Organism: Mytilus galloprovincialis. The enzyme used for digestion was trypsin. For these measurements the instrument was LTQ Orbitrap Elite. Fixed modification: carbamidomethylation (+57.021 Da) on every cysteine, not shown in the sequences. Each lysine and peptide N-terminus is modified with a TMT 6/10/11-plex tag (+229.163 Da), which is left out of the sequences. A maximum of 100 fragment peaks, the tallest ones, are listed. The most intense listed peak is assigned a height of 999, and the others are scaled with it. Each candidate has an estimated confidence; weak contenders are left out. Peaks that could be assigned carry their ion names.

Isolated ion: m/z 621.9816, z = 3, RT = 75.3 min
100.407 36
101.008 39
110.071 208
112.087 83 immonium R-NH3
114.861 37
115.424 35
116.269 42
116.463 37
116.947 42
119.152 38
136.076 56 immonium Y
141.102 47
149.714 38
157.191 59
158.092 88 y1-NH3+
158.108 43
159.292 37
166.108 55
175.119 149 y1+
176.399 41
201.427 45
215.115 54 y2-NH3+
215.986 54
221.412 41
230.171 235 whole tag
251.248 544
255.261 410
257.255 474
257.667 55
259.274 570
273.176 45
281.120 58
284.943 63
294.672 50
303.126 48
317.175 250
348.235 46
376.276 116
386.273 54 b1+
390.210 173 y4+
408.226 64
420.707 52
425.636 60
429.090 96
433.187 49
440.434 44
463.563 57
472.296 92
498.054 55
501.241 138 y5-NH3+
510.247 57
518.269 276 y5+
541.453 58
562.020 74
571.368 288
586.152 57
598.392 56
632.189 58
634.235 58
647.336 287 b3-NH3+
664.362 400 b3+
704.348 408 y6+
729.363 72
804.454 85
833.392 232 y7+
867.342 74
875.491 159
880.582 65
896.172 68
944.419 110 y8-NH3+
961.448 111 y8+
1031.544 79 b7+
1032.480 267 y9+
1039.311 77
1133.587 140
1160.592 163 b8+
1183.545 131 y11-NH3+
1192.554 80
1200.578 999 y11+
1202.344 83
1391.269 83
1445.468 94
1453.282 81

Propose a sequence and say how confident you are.
RYDPAAQEWQGTGR (99%)

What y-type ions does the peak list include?
y1, y4, y5, y6, y7, y8, y9 and y11.